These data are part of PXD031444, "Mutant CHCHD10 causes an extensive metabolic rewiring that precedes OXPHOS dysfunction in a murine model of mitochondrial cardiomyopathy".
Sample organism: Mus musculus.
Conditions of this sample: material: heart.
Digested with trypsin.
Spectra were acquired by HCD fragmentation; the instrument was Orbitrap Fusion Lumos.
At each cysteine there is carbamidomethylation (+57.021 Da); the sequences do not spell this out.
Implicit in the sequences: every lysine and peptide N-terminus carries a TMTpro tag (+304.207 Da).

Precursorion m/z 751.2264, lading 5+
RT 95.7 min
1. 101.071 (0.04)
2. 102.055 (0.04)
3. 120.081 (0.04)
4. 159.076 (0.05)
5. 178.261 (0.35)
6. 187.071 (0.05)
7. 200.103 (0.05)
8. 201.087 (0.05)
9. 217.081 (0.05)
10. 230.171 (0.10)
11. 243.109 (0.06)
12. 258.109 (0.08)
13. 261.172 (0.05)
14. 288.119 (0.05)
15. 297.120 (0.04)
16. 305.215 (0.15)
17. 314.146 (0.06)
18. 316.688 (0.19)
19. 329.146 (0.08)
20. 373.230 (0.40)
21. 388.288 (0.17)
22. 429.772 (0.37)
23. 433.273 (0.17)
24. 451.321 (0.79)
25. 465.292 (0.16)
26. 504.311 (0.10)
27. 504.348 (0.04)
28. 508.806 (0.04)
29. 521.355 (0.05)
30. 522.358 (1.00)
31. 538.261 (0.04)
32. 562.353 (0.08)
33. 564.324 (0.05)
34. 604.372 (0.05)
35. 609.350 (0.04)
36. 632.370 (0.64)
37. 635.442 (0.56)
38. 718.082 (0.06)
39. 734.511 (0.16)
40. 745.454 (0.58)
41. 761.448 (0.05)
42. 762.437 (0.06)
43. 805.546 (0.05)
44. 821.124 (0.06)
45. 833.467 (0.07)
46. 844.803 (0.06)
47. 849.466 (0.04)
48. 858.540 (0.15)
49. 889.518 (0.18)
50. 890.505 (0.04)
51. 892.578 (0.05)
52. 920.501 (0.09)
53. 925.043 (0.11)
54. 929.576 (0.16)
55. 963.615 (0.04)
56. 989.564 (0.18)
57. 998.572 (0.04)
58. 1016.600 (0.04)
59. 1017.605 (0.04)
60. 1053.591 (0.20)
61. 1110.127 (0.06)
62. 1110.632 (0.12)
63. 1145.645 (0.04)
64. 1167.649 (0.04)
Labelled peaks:
y1 +K 451.321
y2 +A 522.358
y3 +L 635.442
y4 +V 734.511
y5 +A 805.546
y6 +S 892.578
y7 +A 963.615
b1 +Q 433.273
b2 +A 504.311
b3 +Q 632.370
b4 +I 745.454
b5 +L 858.540
b6 +A 929.576
b7 +S 1016.600
b8 +E 1145.645
b11^2+ +AEK 889.518
b12^2+ +A 925.043
b13^2+ +E 989.564
b14^2+ +Q 1053.591
b15^2+ +I 1110.127
y2-18 504.348
a3 604.372
AS internal 159.076
GE internal 187.071
AQ internal 200.103
EA internal 201.087
SE internal 217.081
NQ internal 243.109
EQ internal 258.109
ASE internal 288.119
NQA internal 314.146
AEQ internal 329.146
EK internal 562.353
KAEQ internal 761.448
EAEK internal 762.437
Imm-Q 101.071
Imm-E 102.055
whole tag 305.215
b7 M+1 1017.605
b15^2+ M+1 1110.632
Suggested sequence: QAQILASEAEKAEQINQAAGEASAVLAK - very high, 99%
Mods: only the fixed ones; Elemental formula: C144[13C]21H278N38[15N]6O53; Calculated monoisotopic mass: 3751.0938 Da; Error: +0.5 ppm; Matched intensity: 72%; Bonds covered: 20 of 27; Taxon: Mus musculus; Observed mass: 3751.096 Da; Order not fixed by the main ion series: A9-K11, N16-E21